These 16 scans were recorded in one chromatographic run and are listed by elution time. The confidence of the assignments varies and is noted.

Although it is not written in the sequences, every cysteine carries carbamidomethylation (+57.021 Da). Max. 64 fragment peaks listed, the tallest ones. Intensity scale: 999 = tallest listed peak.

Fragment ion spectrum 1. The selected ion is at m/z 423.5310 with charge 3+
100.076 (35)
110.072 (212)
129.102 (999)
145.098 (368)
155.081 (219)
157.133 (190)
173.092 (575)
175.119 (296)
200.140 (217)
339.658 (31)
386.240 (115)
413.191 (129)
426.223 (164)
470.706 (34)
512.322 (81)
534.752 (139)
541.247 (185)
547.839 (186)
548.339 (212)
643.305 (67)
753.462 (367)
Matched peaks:
| m/z | ion |
|---|---|
| 175.12 | y1 |
| 426.22 | y4 |
| 541.25 | y5 |
| 339.66 | y6^2 |
| 413.19 | y7^2 |
| 470.71 | y8^2 |
| 534.75 | y9^2 |
| 173.09 | a2 |
| 110.07 | imm. H |
Candidate sequences:
1. AEKDFHDGGHR | 0.99
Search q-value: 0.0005 | Protein: Co-chaperone DjlA N-terminal domain-containing protein (PP_1548, Q88MM3) | Taxon: Pseudomonas putida

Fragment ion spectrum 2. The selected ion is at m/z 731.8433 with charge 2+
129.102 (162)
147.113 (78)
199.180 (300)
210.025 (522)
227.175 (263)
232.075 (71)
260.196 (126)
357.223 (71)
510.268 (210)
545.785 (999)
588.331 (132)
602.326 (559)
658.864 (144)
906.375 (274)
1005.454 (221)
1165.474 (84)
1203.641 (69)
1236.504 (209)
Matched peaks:
| m/z | ion |
|---|---|
| 906.38 | y8 |
| 1005.45 | y9 |
| 1165.47 | y10 |
| 1236.50 | y11 |
| 227.18 | b2 |
| 199.18 | a2 |
Candidate sequences:
1. LLACVDDDDTVAR | 0.90
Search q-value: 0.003 | Protein: cyclic-guanylate-specific phosphodiesterase (PP_0672, Q88Q26) | Taxon: Pseudomonas putida

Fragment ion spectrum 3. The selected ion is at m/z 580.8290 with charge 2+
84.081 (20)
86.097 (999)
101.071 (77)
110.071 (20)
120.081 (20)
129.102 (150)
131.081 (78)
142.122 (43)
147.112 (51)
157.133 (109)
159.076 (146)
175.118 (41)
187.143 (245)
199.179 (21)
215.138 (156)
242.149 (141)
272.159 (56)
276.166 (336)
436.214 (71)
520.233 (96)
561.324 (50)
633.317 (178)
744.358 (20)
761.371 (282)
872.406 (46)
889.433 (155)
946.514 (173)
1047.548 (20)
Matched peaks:
| m/z | ion |
|---|---|
| 147.11 | y1 |
| 561.32 | y5 |
| 946.51 | y9 |
| 215.14 | b2 |
| 272.16 | b3 |
| 129.10 | y1-18 |
| 187.14 | a2 |
| 84.08 | imm. K-17 |
| 86.10 | imm. L/I |
| 101.07 | imm. Q |
Candidate sequences:
1. LTGQTVIDSVK | 0.99
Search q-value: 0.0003 | Protein: 2,5-diketo-D-gluconate reductase (dkgB, Q88KC2) | Taxon: Pseudomonas putida
Likely also present: SALQQIEDTR/2 at m/z 580.80, with b2 159.08, y1 175.12, y2 276.17, y4 520.23, y5 633.32, y6 761.37, y7 889.43

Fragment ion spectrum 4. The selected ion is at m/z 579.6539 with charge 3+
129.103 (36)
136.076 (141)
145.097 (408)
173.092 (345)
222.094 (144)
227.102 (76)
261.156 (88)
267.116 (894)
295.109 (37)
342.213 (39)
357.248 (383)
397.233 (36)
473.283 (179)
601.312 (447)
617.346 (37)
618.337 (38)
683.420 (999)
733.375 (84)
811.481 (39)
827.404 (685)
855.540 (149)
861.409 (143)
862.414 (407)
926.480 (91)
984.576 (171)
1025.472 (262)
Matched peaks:
| m/z | ion |
|---|---|
| 473.28 | y5 |
| 683.42 | y7 |
| 342.21 | y7^2 |
| 811.48 | y8 |
| 601.31 | b5 |
| 827.40 | b7 |
| 926.48 | b8 |
Candidate sequences:
1. RLMAEPEVQPIGLGAR | 0.90
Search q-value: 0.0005 | Protein: aminomethyltransferase (gcvT-I, Q88P67) | Taxon: Pseudomonas putida

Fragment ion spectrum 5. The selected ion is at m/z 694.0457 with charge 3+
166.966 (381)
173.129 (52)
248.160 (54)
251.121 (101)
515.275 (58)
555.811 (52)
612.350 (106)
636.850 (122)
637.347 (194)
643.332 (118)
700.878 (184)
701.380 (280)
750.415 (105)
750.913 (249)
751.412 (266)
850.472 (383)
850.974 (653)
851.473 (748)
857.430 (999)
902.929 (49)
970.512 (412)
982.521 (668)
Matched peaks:
| m/z | ion |
|---|---|
| 248.16 | y2 |
| 982.52 | y9 |
| 555.81 | y10^2 |
| 612.35 | y11^2 |
| 515.28 | b4 |
| 643.33 | b5 |
| 857.43 | b7 |
| 970.51 | b8 |
Candidate sequences:
1. RNMIQVDLKGTTLQYATK | 0.90
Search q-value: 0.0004 | Protein: Small ribosomal subunit protein uS5 (rpsE, Q88QL8) | Taxon: Pseudomonas putida

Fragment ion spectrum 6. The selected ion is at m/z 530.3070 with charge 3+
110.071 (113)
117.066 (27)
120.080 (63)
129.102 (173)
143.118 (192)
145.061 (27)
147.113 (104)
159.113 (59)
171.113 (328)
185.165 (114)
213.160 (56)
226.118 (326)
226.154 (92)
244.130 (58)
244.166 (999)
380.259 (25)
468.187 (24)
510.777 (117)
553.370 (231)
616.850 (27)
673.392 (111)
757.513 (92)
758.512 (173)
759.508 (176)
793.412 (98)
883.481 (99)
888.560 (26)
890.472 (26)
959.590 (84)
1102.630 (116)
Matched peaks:
| m/z | ion |
|---|---|
| 147.11 | y1 |
| 244.17 | y2 |
| 553.37 | y5 |
| 883.48 | y9 |
| 510.78 | y10^2 |
| 616.85 | y12^2 |
| 673.39 | y13^2 |
| 145.06 | b2 |
| 244.13 | b3 |
| 129.10 | y1-18 |
| 226.15 | y2-18 |
| 226.12 | b3-18 |
| 117.07 | a2 |
| 185.17 | int VL-28 |
| 213.16 | int VL |
| 110.07 | imm. H |
Candidate sequences:
1. GSVLVLHGASDPLVPK | 0.99
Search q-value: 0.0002 | Protein: Dienelactone hydrolase family protein (PP_4178, Q88FC0) | Taxon: Pseudomonas putida

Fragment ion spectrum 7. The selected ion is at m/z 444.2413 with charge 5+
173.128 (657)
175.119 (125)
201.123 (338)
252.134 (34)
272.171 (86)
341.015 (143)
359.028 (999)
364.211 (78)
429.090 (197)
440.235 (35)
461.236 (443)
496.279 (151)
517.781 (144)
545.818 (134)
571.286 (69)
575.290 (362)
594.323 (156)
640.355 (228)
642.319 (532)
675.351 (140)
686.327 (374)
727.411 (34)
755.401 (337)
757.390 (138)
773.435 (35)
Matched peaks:
| m/z | ion |
|---|---|
| 175.12 | y1 |
| 440.24 | y3 |
| 640.36 | y5 |
| 461.24 | y8^2 |
| 517.78 | y9^2 |
| 575.29 | y10^2 |
| 675.35 | y12^2 |
| 571.29 | b5 |
| 642.32 | b6 |
| 755.40 | b7 |
| 201.12 | a2 |
| 727.41 | a7 |
Candidate sequences:
1. LDRGEAILSLDLSGHSLHQR | 0.50
2. LDRGEAILSIDLSGHSLHQR | 0.50
I/L variants: identical fragment masses.

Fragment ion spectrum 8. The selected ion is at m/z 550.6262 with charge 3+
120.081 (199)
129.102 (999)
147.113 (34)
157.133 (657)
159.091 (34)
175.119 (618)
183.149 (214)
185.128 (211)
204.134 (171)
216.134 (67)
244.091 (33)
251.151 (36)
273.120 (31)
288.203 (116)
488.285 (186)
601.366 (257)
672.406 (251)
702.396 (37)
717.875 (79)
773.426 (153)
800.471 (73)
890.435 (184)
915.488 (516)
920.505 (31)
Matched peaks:
| m/z | ion |
|---|---|
| 147.11 | y1 |
| 204.13 | y2 |
| 702.40 | y6 |
| 773.43 | y7 |
| 920.51 | y8 |
| 717.88 | y13^2 |
| 216.13 | b2 |
| 129.10 | y1-18 |
| 120.08 | imm. F |
| 159.09 | imm. W |
Candidate sequences:
1. SKEDAKAFAAQWLGK | 0.90
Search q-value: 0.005 | Protein: Succinate--CoA ligase [ADP-forming] subunit beta (sucC, Q88FB2) | Taxon: Pseudomonas putida
Likely also present: AIDQALAELR/2 at m/z 550.31, with y1 175.12, b2 185.13, y2 288.20, y4 488.29, y5 601.37, y6 672.41, y8 915.49

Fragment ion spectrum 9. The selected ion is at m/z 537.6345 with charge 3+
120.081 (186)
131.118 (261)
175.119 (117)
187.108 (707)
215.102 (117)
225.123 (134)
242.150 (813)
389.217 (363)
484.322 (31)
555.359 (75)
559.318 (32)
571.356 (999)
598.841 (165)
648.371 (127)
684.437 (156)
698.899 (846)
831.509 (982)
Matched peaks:
| m/z | ion |
|---|---|
| 175.12 | y1 |
| 484.32 | y4 |
| 555.36 | y5 |
| 598.84 | y11^2 |
| 648.37 | y12^2 |
| 698.90 | y13^2 |
| 215.10 | b2 |
| 187.11 | a2 |
Candidate sequences:
1. DVTVGRADIEAVLPR | 0.90
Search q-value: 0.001 | Protein: tRNA pseudouridine synthase B (truB, A0A140FWQ8) | Taxon: Pseudomonas putida
Likely also present: LQFIPVVTR/2 at m/z 536.83, with b2 242.15, b3 389.22, y5 571.36, y6 684.44, y7 831.51

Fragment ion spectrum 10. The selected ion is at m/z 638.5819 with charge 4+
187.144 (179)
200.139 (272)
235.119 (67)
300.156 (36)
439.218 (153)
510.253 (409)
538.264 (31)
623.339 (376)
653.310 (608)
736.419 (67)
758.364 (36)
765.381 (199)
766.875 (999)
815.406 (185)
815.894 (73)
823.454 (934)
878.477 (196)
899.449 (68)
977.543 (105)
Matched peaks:
| m/z | ion |
|---|---|
| 439.22 | y3 |
| 510.25 | y4 |
| 623.34 | y5 |
| 736.42 | y6 |
| 823.45 | y7 |
| 766.88 | b14^2 |
| 815.41 | b15^2 |
| 758.36 | b14-17^2 |
| 899.45 | b17-18^2 |
| 200.14 | a2 |
| 235.12 | int PH |
Candidate sequences:
1. NLPHVDVRDVQGSDPVSLIAYEK | 0.90
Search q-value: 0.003 | Protein: Large ribosomal subunit protein uL4 (rplD, Q88QN4) | Taxon: Pseudomonas putida

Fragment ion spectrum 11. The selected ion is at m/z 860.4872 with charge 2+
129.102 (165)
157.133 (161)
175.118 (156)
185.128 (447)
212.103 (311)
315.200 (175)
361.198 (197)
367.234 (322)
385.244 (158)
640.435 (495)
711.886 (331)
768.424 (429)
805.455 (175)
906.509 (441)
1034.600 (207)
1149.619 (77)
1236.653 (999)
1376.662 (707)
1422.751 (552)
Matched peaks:
| m/z | ion |
|---|---|
| 175.12 | y1 |
| 805.46 | y7 |
| 906.51 | y8 |
| 1034.60 | y9 |
| 1149.62 | y10 |
| 1236.65 | y11 |
| 1422.75 | y13 |
| 711.89 | y13^2 |
| 768.42 | y14^2 |
| 185.13 | b2 |
| 385.24 | b4 |
| 367.23 | b4-18 |
| 157.13 | a2 |
Candidate sequences:
1. ALISVSDKTGILEFAR | 0.99
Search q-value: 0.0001 | Protein: Bifunctional purine biosynthesis protein PurH (purH, Q88DK3) | Taxon: Pseudomonas putida

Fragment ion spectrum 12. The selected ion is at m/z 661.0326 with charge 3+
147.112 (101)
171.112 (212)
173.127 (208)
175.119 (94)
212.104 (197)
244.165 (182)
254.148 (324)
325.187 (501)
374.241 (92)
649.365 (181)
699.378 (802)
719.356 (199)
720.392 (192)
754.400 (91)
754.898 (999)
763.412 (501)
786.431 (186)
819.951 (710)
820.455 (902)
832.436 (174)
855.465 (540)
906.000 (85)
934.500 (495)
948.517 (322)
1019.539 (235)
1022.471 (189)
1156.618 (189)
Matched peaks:
| m/z | ion |
|---|---|
| 147.11 | y1 |
| 374.24 | y4 |
| 649.37 | y6 |
| 325.19 | y6^2 |
| 720.39 | y7 |
| 948.52 | y9 |
| 1019.54 | y10 |
| 1156.62 | y11 |
| 699.38 | y14^2 |
| 763.41 | y15^2 |
| 819.95 | y16^2 |
| 855.47 | y17^2 |
| 906.00 | y18^2 |
| 934.50 | y19^2 |
| 171.11 | b2 |
| 754.40 | y15-18^2 |
| 754.90 | y15-17^2 |
| 254.15 | b3-18 |
| 244.17 | a3 |
| 820.46 | y16^2 iso1 |
Candidate sequences:
1. LGTALQGLAHAEVAFQGGLK | 0.95
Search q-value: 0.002 | Protein: 3-methylmercaptopropionyl-CoA dehydrogenase (PP_0368, Q88QW6) | Taxon: Pseudomonas putida

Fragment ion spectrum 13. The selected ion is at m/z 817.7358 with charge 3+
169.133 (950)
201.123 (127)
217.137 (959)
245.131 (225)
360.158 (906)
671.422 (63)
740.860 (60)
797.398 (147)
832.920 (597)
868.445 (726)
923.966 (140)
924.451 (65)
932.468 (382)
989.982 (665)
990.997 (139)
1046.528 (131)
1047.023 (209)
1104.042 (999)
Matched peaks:
| m/z | ion |
|---|---|
| 740.86 | y13^2 |
| 797.40 | y14^2 |
| 832.92 | y15^2 |
| 868.45 | y16^2 |
| 932.47 | y17^2 |
| 989.98 | y18^2 |
| 1046.53 | y19^2 |
| 1104.04 | y20^2 |
| 245.13 | b2 |
| 360.16 | b3 |
| 201.12 | y2-17 |
| 217.14 | a2 |
| 1047.02 | y19^2 iso1 |
Candidate sequences:
1. LMDLDQAALVDAFDRYTGTHAK | 0.90
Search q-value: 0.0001 | Protein: Transcriptional regulator, Cro/CI family (PP_0852, Q88PJ8) | Taxon: Pseudomonas putida

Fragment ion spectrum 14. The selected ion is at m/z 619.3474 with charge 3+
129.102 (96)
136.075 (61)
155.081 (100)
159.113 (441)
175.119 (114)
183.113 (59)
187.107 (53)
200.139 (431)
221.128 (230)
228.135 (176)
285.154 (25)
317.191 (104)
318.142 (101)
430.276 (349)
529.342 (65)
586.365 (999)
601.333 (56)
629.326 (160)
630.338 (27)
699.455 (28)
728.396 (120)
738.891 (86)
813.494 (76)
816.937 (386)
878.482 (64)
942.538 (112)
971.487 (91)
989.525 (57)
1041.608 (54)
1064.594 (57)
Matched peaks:
| m/z | ion |
|---|---|
| 175.12 | y1 |
| 317.19 | y3 |
| 430.28 | y4 |
| 529.34 | y5 |
| 586.37 | y6 |
| 699.46 | y7 |
| 813.49 | y8 |
| 942.54 | y9 |
| 1041.61 | y10 |
| 187.11 | b2 |
| 159.11 | a2 |
| 155.08 | int PG |
| 200.14 | int NL-28 |
| 228.14 | int NL |
| 285.15 | int NLG |
| 318.14 | int PGY |
| 629.33 | int PGYPTI |
| 136.08 | imm. Y |
Candidate sequences:
1. SVPGYPTIVENLGVLAAR | 0.99
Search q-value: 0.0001 | Protein: Carboxy-S-adenosyl-L-methionine synthase (cmoA, Q88MX7) | Taxon: Pseudomonas putida

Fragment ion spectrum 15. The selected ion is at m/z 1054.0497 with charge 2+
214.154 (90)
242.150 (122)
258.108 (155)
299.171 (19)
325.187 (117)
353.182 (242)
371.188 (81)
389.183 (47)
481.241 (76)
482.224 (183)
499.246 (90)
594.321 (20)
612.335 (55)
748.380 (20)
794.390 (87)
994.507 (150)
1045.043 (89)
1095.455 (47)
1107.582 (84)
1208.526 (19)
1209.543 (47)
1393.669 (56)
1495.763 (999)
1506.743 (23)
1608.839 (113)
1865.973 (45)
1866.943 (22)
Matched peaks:
| m/z | ion |
|---|---|
| 794.39 | y6 |
| 994.51 | y8 |
| 1107.58 | y9 |
| 1495.76 | y12 |
| 748.38 | y12^2 |
| 1608.84 | y13 |
| 1865.97 | y16 |
| 242.15 | b2 |
| 299.17 | b3 |
| 499.25 | b5 |
| 612.34 | b6 |
| 353.18 | b4-17 |
| 481.24 | b5-18 |
| 482.22 | b5-17 |
| 594.32 | b6-18 |
| 214.15 | a2 |
| 1045.04 | precursor-18^2 |
| 258.11 | int GAE |
| 371.19 | int LGAE |
| 389.18 | int PYQ |
Candidate sequences:
1. QLGAELPYQITVEIEEFK | 0.90
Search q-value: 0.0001 | Protein: GTPase Era (era, Q88MY4) | Taxon: Pseudomonas putida

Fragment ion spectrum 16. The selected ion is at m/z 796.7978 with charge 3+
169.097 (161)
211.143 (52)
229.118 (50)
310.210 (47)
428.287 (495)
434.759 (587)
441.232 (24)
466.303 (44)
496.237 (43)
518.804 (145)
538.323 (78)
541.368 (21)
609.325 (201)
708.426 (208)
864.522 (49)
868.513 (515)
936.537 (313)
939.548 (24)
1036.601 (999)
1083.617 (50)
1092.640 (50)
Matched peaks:
| m/z | ion |
|---|---|
| 428.29 | y4 |
| 541.37 | y5 |
| 868.51 | y8 |
| 434.76 | y8^2 |
| 939.55 | y9 |
| 1036.60 | y10 |
| 518.80 | y10^2 |
| 466.30 | b5 |
| 864.52 | b9 |
| 169.10 | int PA |
| 211.14 | int PL |
| 229.12 | int LD |
| 310.21 | int VPL |
| 441.23 | int PTEI |
| 496.24 | int PAPTE |
| 538.32 | int PLVLD |
| 609.33 | int PAPTEI |
Candidate sequences:
1. GVPLVLDAVIDFLPAPTEIPAIK | 0.90
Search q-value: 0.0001 | Protein: Elongation factor G 1 (fusA, Q88QN8) | Taxon: Pseudomonas putida

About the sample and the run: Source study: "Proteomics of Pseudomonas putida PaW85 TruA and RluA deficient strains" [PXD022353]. Species: Pseudomonas putida KT2440. Sample details: strain: PaW85 (KT2440 isogenic); material: whole cells; genotype: truA deletion; medium: M9 glucose + casamino acids; time: mid-log phase. The protein sample was treated with trypsin for digestion. Which instrument? LTQ Orbitrap XL.